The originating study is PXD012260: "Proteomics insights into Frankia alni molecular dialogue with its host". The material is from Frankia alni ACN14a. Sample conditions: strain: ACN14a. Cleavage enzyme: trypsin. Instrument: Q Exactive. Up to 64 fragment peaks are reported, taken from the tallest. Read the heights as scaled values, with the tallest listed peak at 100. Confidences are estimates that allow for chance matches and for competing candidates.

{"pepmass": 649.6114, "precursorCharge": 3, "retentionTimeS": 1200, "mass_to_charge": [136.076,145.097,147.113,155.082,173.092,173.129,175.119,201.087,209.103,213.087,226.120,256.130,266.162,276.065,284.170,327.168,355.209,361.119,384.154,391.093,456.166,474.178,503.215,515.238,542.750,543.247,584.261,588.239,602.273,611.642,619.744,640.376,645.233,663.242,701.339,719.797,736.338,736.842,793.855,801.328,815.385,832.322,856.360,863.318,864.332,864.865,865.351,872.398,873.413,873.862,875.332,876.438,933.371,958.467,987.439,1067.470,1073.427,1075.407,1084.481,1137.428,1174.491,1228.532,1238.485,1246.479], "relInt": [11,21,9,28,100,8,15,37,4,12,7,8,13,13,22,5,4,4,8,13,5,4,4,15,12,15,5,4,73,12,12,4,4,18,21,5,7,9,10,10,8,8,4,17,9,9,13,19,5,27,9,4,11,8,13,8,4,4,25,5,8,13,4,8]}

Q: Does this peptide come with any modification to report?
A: Yes, carbamidomethylation on C3 and carbamidomethylation on C15.

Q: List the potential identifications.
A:
1. AEC[Carbamidomethyl]DDKGSPDGNVSC[Carbamidomethyl]AHK (prob. 90%)

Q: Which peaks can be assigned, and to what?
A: 147.11 y1 +K, 284.17 y2 +H, 355.21 y3 +A, 515.24 y4 +C[Carbamidomethyl], 602.27 y5 +S, 701.34 y6 +V, 815.39 y7 +N, 872.40 y8 +G, 987.44 y9 +D, 1084.48 y10 +P, 542.75 y10²⁺, 1228.53 y12 +GS, 736.34 y14²⁺ +DK, 793.86 y15²⁺ +D, 873.86 y16²⁺ +C[Carbamidomethyl], 201.09 b2 +AE, 361.12 b3 +C[Carbamidomethyl], 863.32 b8, 1075.41 b10 +PD, 1246.48 b12 +GN, 832.32 b16²⁺, 266.16 y2-H2O, 584.26 y5-H2O, 1067.47 y10-NH3, 864.87 y16-H2O²⁺, 865.35 y16-NH3²⁺, 173.09 a2, 209.10 internal AH, 213.09 internal PD, 276.07 internal C[Carbamidomethyl]D, 384.15 internal PDGN, 391.09 internal C[Carbamidomethyl]DD, 456.17 internal SC[Carbamidomethyl]AH, 543.25 y10²⁺ isotope, 736.84 y14²⁺ isotope